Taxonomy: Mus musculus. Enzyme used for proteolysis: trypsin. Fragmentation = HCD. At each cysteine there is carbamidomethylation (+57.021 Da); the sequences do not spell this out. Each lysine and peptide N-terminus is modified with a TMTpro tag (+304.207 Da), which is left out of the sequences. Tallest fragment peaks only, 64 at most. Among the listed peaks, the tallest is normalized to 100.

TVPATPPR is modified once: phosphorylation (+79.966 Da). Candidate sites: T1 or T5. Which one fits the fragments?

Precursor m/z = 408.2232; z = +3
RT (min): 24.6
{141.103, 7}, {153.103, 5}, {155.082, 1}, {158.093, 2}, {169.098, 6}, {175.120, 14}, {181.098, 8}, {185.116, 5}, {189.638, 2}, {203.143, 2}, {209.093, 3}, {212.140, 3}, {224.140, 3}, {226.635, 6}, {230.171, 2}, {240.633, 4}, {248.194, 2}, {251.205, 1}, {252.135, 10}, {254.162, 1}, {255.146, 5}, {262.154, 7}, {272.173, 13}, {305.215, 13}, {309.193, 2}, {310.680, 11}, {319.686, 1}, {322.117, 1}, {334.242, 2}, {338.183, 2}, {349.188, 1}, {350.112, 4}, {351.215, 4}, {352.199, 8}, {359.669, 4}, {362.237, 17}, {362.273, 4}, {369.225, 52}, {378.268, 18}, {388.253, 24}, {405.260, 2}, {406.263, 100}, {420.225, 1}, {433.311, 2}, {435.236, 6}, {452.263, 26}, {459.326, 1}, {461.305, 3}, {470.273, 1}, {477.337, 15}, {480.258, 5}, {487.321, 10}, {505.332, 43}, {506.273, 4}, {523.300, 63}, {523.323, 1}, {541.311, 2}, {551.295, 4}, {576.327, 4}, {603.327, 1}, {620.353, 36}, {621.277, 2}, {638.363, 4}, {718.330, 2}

With the modification on T5 there is a fit to y6(2+) at 359.669, b1 at 406.263 and b2 at 505.332; with it on T1 there is not. Modification site T5, peptide TVPAT[Phospho]PPR.

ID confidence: confident
Peak assignments:
y1 175.12
y2 272.17
y3 369.23
y3(2+) 185.12
y5 621.28
y6 718.33
y6(2+) 359.67
b1 406.26
b2 505.33
y1-NH3 158.09
y2-H2O 254.16
y2-NH3 255.15
y3-H2O 351.22
y3-NH3 352.20
y4-H3PO4 452.26
y4-H3PO4(2+) 226.64
y5-H3PO4 523.30
y5-H3PO4(2+) 262.15
y6-H3PO4 620.35
y6-H3PO4(2+) 310.68
b2-H2O 487.32
a1 378.27
a2 477.34
int. PA-CO 141.10
int. PA 169.10
int. PAT[Phospho] 350.11
intact tag 305.22